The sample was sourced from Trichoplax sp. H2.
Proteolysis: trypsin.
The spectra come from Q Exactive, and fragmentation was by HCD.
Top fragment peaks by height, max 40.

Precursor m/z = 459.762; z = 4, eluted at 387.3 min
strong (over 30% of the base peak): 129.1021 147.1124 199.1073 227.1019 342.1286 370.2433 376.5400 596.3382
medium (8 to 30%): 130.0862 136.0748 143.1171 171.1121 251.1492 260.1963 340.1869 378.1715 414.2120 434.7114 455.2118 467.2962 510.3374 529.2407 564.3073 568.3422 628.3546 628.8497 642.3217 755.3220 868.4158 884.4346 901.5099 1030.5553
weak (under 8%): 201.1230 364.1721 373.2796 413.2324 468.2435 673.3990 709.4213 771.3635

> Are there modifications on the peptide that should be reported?
No, none.

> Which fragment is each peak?
147.1124 -> y1 +K | 260.1963 -> y2 +I | 373.2796 -> y3 +L | 510.3374 -> y4 +H | 673.3990 -> y5 +Y | 901.5099 -> y7 +DL | 1030.5553 -> y8 +E | 564.3073 -> y9++ +P | 376.5400 -> y9+++ | 370.2433 -> b4 | 467.2962 -> b5 +P | 596.3382 -> b6 +E | 709.4213 -> b7 +I | 129.1021 -> y1-H2O | 130.0862 -> y1-NH3 | 568.3422 -> a6 | 143.1171 -> internal GL-CO | 171.1121 -> internal GL | 199.1073 -> internal PE-CO | 227.1019 -> internal PE | 251.1492 -> internal HL | 340.1869 -> internal PEI | 342.1286 -> internal PED | 414.2120 -> internal LYH | 455.2118 -> internal IPED | 529.2407 -> internal DLYH | 136.0748 -> imm Y

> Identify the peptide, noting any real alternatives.
KGLAPEIPEDLYHLIK
How sure: 0.99